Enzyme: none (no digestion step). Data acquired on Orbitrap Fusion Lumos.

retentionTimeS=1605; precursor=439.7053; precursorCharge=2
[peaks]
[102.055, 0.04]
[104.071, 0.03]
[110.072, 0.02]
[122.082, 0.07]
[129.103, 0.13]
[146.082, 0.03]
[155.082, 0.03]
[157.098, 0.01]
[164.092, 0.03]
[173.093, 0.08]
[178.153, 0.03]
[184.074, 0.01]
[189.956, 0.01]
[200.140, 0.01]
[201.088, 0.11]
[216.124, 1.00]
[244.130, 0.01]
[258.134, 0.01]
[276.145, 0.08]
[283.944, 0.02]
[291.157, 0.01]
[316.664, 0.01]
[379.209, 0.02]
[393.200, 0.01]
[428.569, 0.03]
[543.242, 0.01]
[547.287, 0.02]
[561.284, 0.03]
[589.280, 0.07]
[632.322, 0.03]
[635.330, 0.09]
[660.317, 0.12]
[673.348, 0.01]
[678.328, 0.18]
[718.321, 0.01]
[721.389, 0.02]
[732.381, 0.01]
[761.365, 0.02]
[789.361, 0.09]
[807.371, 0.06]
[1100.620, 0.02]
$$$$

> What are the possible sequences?
AEMRTAEA (prob. 99%)

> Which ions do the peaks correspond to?
547.287: y5+; 678.328: y6+; 807.371: y7+; 201.088: b2+; 589.280: b5+; 660.317: b6+; 789.361: b7+; 173.093: a2+; 561.284: a5+; 632.322: a6+; 761.365: a7+; 102.055: Imm-E